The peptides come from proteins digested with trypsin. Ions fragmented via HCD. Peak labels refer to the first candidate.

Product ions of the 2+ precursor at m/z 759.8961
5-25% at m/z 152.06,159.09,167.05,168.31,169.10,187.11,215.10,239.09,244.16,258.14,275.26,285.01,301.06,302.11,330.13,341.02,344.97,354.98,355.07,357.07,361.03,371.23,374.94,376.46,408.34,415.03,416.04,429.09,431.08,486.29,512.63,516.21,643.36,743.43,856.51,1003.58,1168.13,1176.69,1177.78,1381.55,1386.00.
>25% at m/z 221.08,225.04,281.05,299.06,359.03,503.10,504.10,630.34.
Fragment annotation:
mz,ion
486.29,y4
630.34,y6
743.43,y7
856.51,y8
1003.58,y9
215.10,b2
330.13,b3
516.21,b4
258.14,y2-H2O
371.23,y3-H2O
187.11,a2
159.09,Imm-W
Peptide matches:
1) DVDWFLLGSPIEK [confident]
Mods: none | Chemical formula: C72H107N15O21 | Error: +0.7 ppm | Cleavages seen: 7 of 12 | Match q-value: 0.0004 | Precursor neutral mass: 1517.778 Da | Residues the ladder does not order: D1-V2, G8-S9, P10-K13